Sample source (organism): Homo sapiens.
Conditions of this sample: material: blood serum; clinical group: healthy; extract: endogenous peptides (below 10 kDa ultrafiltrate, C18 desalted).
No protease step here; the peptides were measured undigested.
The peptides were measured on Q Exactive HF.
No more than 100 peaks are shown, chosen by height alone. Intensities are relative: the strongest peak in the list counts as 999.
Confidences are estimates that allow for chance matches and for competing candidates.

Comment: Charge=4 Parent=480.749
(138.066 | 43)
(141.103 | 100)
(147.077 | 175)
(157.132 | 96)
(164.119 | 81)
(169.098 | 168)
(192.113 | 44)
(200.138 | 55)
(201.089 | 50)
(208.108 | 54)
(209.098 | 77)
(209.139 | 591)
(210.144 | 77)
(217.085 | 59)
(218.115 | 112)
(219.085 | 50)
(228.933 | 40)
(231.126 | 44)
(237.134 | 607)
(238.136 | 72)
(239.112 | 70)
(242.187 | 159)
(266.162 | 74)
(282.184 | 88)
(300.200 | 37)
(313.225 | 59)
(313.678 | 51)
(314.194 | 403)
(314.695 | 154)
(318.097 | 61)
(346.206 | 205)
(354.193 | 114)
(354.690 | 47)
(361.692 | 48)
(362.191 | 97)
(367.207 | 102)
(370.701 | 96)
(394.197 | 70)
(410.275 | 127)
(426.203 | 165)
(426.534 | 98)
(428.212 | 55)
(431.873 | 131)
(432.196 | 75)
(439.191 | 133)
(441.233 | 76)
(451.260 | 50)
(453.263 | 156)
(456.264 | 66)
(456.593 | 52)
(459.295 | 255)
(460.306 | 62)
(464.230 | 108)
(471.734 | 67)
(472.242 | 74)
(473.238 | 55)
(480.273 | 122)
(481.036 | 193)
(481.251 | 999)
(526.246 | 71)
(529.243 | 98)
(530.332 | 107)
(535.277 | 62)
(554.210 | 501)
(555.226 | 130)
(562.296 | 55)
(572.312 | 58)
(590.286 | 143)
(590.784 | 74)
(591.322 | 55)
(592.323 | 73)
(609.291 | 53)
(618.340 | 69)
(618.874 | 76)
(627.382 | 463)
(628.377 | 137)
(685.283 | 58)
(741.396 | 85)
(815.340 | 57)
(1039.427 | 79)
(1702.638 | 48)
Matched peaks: 147.077 = y1 +Q, 218.115 = y2 +A, 346.206 = y3 +K, 459.295 = y4 +L, 530.332 = y5 +A, 627.382 = y6 +P, 314.194 = y6++, 456.264 = y12+++, 741.396 = y13++ +D, 237.134 = b2 +HV, 439.191 = b4 +SD, 554.210 = b5 +D, 526.246 = b9++, 590.286 = b10++ +K, 431.873 = b11+++ +N, 464.230 = b12+++ +P, 201.089 = y2-NH3, 209.139 = a2, 141.103 = PA-CO internal, 169.098 = PA internal, 242.187 = LK internal, 266.162 = HK internal, 282.184 = PAL internal, 313.225 = ALK internal, 318.097 = SDD internal, 367.207 = KTH internal, 410.275 = PALK internal, 481.251 = THKN internal, 210.144 = a2 isotope, 238.136 = b2 isotope, 314.695 = y6++ isotope, 590.784 = b10++ isotope
Top hit: HVSDDMKTHKNPALKAQ
Certainty: confident, 99%
PTMs: none; Calculated mass: 1918.9683 Da; Cleavages seen: 11 of 16; Protein match: Adenylyl cyclase-associated protein 1 (CAP1, Q01518); Residues: 273-289; Taxon: Homo sapiens; Measured neutral mass: 1918.967 Da